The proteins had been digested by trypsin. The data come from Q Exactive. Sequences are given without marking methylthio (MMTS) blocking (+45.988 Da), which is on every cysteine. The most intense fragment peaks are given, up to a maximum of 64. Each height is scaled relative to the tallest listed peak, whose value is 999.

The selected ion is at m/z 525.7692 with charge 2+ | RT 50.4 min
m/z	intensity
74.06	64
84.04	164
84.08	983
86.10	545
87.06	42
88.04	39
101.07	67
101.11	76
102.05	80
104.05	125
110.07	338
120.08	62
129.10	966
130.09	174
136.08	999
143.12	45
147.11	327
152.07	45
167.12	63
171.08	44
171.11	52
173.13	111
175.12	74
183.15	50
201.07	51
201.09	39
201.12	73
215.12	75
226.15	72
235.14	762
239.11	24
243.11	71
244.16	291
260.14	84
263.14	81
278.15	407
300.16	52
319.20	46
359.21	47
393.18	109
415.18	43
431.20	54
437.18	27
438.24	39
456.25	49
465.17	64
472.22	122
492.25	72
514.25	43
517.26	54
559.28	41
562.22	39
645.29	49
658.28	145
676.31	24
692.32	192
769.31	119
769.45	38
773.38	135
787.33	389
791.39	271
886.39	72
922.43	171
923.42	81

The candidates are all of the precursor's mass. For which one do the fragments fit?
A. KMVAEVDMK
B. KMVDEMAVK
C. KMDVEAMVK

A, namely KMVAEVDMK. b and y ions matched to peaks: 11 for A, 6 for B and 4 for C.

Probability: 0.99
Peak labels:
- 147.11: y1
- 278.15: y2
- 393.18: y3
- 492.25: y4
- 692.32: y6
- 791.39: y7
- 922.43: y8
- 260.14: b2
- 359.21: b3
- 559.28: b5
- 773.38: b7
- 129.10: y1-18
- 130.09: y1-17
- 243.11: b2-17
- 101.11: a1
- 517.26: parent-17^2+
- 300.16: internal VAE
- 415.18: internal AEVD
- 431.20: internal MVAE
- 84.04: imm(E-18)
- 84.08: imm(K-17)
- 88.04: imm(D)
- 102.05: imm(E)
- 104.05: imm(M)